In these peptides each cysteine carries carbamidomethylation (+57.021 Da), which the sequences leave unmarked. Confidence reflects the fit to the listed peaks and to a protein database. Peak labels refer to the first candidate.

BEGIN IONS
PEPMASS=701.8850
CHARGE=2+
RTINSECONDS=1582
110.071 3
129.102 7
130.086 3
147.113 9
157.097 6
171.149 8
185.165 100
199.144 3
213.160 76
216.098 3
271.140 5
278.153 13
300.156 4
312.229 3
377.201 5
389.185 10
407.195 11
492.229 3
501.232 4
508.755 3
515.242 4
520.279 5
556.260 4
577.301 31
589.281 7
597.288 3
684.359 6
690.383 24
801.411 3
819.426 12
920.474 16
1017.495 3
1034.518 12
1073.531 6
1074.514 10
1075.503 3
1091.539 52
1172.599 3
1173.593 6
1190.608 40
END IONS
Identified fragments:
y1 +K	147.113
y2 +M	278.153
y3 +E	407.195
y4 +I	520.279
y5 +G	577.301
y6 +I	690.383
y7 +E	819.426
y8 +T	920.474
y9 +N	1034.518
y10 +G	1091.539
y11 +V	1190.608
b2 +LV	213.160
b3 +V	312.229
y1-18	129.102
y1-17	130.086
y3-18	389.185
y7-18	801.411
y9-17	1017.495
y9-18^2+	508.755
y10-18	1073.531
y10-17	1074.514
y11-18	1172.599
a2	185.165
int(VG)	157.097
int(VV-28)	171.149
int(VV)	199.144
int(NT)	216.098
int(VGN)	271.140
int(EIG)	300.156
Candidate sequences: {"LVVGNTEIGIEMK": "99%"}
Formula: C61H107N15O20S; Calculated mass: 1401.7538 Da; Mass error: +1.2 ppm; Bonds covered: 11 of 12; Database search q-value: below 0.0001; From protein: Xanthine dehydrogenase/oxidase (XDH, P47989); Position in protein: 257-269; Measured neutral mass: 1401.755 Da

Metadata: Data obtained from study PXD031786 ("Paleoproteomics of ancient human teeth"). Taxon: Homo sapiens. Recorded for this sample: material: ancient tooth. Protease for the digest: trypsin. MS used: Orbitrap Exploris 480.